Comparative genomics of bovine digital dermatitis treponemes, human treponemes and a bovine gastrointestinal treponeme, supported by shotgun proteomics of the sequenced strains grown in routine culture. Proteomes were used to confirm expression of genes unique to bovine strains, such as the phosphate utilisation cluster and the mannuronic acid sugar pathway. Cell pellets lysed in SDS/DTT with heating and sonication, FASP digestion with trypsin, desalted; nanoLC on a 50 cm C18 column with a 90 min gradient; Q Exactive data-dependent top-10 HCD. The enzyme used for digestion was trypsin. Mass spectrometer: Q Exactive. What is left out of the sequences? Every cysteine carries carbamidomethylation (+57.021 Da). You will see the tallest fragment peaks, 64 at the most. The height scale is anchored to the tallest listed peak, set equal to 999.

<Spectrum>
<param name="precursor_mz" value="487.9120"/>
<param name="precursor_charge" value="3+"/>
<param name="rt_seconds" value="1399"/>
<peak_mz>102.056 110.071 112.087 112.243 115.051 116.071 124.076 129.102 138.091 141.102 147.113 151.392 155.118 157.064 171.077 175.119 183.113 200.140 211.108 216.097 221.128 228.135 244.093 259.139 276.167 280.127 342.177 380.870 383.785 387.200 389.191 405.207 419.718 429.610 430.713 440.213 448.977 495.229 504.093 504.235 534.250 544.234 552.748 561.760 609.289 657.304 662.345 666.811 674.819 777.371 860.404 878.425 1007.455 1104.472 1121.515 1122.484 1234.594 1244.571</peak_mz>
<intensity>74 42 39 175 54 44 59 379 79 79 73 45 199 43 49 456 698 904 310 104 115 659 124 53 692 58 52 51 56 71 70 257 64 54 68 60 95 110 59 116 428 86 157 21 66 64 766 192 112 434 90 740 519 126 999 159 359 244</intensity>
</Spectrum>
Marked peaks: 175.119 [y1 +R], 276.167 [y2 +T], 405.207 [y3 +E], 534.250 [y4 +E], 662.345 [y5 +K], 777.371 [y6 +D], 389.191 [y6(2+)], 878.425 [y7 +T], 1007.455 [y8 +E], 504.235 [y8(2+)], 1121.515 [y9 +N], 1234.594 [y10 +L], 674.819 [y11(2+) +N], 228.135 [b2 +IN], 259.139 [y2-17], 387.200 [y3-18], 860.404 [y7-18], 430.713 [y7-18(2+)], 495.229 [y8-18(2+)], 1104.472 [y9-17], 552.748 [y9-17(2+)], 609.289 [y10-17(2+)], 211.108 [b2-17], 200.140 [a2], 216.097 [int(NE-28)], 244.093 [int(NE)], 342.177 [int(NLN)], 102.056 [imm. E], 112.087 [imm. R-17]
Best candidate: INLNETDKEETR
Reliability: almost certain, 99%
Modifications: none; Calculated monoisotopic mass: 1460.7107 Da; Matched intensity: 73%; Cleavages seen: 11 of 11; Protein: Uncharacterized protein (TPE_2547, S6A962); Location: 32-43; Residues whose order the peaks leave open: none